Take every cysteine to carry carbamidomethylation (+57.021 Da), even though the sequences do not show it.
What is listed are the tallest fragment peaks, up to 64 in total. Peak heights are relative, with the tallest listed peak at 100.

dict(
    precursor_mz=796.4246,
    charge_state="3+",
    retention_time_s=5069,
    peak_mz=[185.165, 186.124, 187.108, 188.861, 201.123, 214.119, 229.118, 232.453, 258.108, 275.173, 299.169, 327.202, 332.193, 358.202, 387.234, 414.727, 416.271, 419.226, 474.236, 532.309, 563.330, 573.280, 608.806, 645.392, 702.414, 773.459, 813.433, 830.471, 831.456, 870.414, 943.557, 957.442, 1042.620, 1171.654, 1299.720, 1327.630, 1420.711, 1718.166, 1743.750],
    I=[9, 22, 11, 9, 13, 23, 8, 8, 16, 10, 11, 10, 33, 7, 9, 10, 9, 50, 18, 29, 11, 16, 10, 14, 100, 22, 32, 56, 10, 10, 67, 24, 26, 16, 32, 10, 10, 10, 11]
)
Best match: NVLM[+15.9949]TGAGAGSIGAEVLQGLISGGAK
Chance of being right: 99%
PTMs: oxidation on M4; Cleavages seen: 14 of 25; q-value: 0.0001; Protein's organism: Aspergillus brasiliensis; Neutral mass: 2386.252 Da
Annotation: 275.173 y3, 332.193 y4, 419.226 y5, 532.309 y6, 645.392 y7, 702.414 y8, 830.471 y9, 943.557 y10, 1042.620 y11, 1171.654 y12, 1299.720 y14, 214.119 b2, 327.202 b3, 474.236 b4, 201.123 y2-NH3, 870.414 b10-H2O, 957.442 b11-H2O, 1327.630 b15-H2O, 186.124 a2, 229.118 internal EV, 258.108 internal GAE, 299.169 internal LQG

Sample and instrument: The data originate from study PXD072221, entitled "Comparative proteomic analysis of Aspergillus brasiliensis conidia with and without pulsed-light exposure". This sample is of Aspergillus brasiliensis CBS 101740 origin. Recorded for this sample: strain: CBS 101740; material: conidia; treatment: untreated control; dose: 0 J/cm2. For digestion, trypsin was used. Mass spectrometer: Q Exactive HF.